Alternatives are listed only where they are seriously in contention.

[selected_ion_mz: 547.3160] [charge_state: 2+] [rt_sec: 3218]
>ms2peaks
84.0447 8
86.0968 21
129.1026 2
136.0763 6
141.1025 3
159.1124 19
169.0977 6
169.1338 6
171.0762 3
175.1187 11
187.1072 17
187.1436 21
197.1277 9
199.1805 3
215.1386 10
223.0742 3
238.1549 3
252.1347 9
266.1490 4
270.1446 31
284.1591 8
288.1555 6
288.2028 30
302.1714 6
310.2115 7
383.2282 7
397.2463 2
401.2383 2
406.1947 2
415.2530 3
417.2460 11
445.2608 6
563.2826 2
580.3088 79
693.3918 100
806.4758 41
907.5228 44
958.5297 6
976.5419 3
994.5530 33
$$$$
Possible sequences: {"VSTLLYELR": 0.99}
Mods: none
Elemental formula: C50H84N12O15
Precursor mass error: -0.4 ppm
Share of listed intensity explained: 91%
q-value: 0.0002
Protein's organism: Sordaria macrospora
Peptide ends: one end was not made by the enzyme
Order taken from the database: none
Assigned peaks: immonium E-H2O at 84.0447, immonium L/I at 86.0968, immonium Y at 136.0763, a2 at 159.1124, b2-H2O at 169.0977, y1 at 175.1187, b2 at 187.1072, internal-TL-CO at 187.1436, internal-TL-H2O at 197.1277, internal-TL at 215.1386, b3-H2O at 270.1446, internal-STL-H2O at 284.1591, b3 at 288.1555, y2 at 288.2028, internal-STL at 302.1714, b4-H2O at 383.2282, b4 at 401.2383, internal-LYE at 406.1947, internal-STLL at 415.2530, y3 at 417.2460, y7-H2O++ at 445.2608, y4-NH3 at 563.2826, y4 at 580.3088, y5 at 693.3918, y6 at 806.4758, y7 at 907.5228, y8-H2O at 976.5419, y8 at 994.5530

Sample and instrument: Species sampled: Sordaria macrospora. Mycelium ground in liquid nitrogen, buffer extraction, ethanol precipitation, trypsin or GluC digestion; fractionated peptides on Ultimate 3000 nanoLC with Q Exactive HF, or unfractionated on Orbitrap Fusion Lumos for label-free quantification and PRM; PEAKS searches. Experimental condition: strain: R19027 (wild type); genotype: wild type; genome: PRJNA391581; material: mycelium; time: 7 days; medium: BMM liquid medium; method: trypsin digestion, pH 8. Protein cleavage by trypsin.